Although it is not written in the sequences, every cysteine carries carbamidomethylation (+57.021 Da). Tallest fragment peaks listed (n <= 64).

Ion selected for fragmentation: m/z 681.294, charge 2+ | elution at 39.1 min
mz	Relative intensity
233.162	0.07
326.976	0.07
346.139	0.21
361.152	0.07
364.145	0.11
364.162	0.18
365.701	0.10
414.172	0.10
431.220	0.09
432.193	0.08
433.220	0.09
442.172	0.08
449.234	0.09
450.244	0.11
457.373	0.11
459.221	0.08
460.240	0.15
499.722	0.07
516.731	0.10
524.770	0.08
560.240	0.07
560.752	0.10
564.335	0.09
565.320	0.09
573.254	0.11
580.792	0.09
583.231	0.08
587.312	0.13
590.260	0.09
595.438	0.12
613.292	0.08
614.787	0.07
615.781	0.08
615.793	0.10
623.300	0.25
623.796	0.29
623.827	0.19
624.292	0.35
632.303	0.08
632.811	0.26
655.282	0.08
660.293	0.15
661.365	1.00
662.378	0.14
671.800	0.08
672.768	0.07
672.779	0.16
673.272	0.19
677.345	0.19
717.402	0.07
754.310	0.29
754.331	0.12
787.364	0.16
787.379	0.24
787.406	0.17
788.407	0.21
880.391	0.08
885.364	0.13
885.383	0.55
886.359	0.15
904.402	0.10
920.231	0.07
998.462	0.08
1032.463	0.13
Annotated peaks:
y6 754.310
y7-H3PO4 787.379
b3-H2O 346.139
prec-NH3++ 672.779
y5 587.312
y9++ 573.254
b3 364.145
b5-H2O 590.260
prec-H3PO4++ 632.303
b4-H2O 459.221
y8++ 499.722
Rank 1: ESFLMS(+79.97)PESVR, probability 0.99
Elemental formula: C55H89N14O22PS
Intensity explained: 17%
Bonds covered: 4 of 10
Protein: Pericentrin (PCNT, O95613)
Protein's organism: Homo sapiens
Measured neutral mass: 1360.573 Da
Order not fixed by the main ion series: E1-S2, L4-M5, P7-R11

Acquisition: Sampled organism(s): Homo sapiens. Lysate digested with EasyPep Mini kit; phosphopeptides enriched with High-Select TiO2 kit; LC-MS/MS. Sample conditions: strain: HEK293T; material: cell lysate; extract: TiO2 phosphopeptide enrichment. The proteins had been digested by trypsin.